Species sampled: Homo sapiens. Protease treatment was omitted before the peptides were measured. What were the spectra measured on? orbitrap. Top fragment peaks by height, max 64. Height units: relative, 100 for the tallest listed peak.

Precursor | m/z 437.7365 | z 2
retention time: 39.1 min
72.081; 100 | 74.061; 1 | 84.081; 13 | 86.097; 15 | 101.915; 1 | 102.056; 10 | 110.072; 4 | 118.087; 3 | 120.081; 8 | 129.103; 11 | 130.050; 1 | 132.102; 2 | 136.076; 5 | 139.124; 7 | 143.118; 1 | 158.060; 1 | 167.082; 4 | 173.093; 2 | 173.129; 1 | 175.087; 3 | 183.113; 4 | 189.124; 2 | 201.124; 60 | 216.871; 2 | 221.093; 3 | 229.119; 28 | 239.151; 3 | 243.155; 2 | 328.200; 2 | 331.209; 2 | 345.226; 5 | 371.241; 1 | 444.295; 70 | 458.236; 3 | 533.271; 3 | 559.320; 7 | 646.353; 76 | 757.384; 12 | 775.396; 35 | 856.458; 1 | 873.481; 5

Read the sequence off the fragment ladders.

Since the precursor at m/z 437.7365 has charge 2+, its neutral mass is 873.458 Da.

Here is the y series, read from the C-terminus and starting from water plus a proton (19.018):
y1 132.102: +113.084 = L/I
y2 189.124: +57.022 = G
y3 345.226: +156.102 = R
y4 444.295: +99.069 = V
y5 559.320: +115.025 = D
y6 646.353: +87.033 = S
y7 775.396: +129.043 = E
End of the y ladder to MH+: 99.07 = V

The peptide VESDVRGI is the match, with a theoretical mass of 873.456 Da. Note that the steps do not separate L from I.

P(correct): 0.99
Annotated peaks:
  132.102 y1
  189.124 y2
  345.226 y3
  444.295 y4
  559.320 y5
  646.353 y6
  775.396 y7
  229.119 b2
  328.200 y3-17
  757.384 y7-18
  201.124 a2
  458.236 internal SDVR
  72.081 V immonium
  86.097 L/I immonium
  102.056 E immonium